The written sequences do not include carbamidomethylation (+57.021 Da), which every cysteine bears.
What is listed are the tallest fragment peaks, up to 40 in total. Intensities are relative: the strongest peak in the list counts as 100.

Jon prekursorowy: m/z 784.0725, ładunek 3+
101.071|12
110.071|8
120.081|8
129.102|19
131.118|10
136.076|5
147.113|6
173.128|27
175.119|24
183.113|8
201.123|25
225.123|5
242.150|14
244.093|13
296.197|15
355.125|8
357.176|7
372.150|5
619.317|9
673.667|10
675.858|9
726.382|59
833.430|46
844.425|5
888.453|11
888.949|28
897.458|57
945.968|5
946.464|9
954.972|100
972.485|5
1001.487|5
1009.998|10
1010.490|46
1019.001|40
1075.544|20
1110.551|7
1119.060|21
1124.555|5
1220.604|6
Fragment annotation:
175.12,y1 +R
619.32,y10++
675.86,y11++ +L
726.38,y12++ +T
833.43,y14++ +VD
897.46,y15++ +Q
954.97,y16++ +D
1019.00,y17++ +Q
1075.54,y18++ +L
1119.06,y19++ +S
201.12,b2 +LS
844.43,y7-NH3
972.49,y8-NH3
1220.60,y10-NH3
888.45,y15-H2O++
888.95,y15-NH3++
945.97,y16-H2O++
946.46,y16-NH3++
1010.00,y17-H2O++
1010.49,y17-NH3++
1110.55,y19-NH3++
183.11,b2-H2O
296.20,b3-H2O
173.13,a2
242.15,int LQ
244.09,int QD
357.18,int LQD
372.15,int QDQ
101.07,Q immonium
120.08,F immonium
ID: LSLQDQVDTLTFQSQSLRDR - high, 99%
Modified residues: none | Source protein: Microtubule-associated tumor suppressor candidate 2 (MTUS2, Q5JR59) | Protein positions: 1190-1209 | Neutral mass: 2349.196 Da

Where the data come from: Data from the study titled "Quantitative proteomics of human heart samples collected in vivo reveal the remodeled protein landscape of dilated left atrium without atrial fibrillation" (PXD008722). The material is from Homo sapiens. Proteins were digested with trypsin. Peptides were fragmented with HCD and the spectra were recorded on Q Exactive.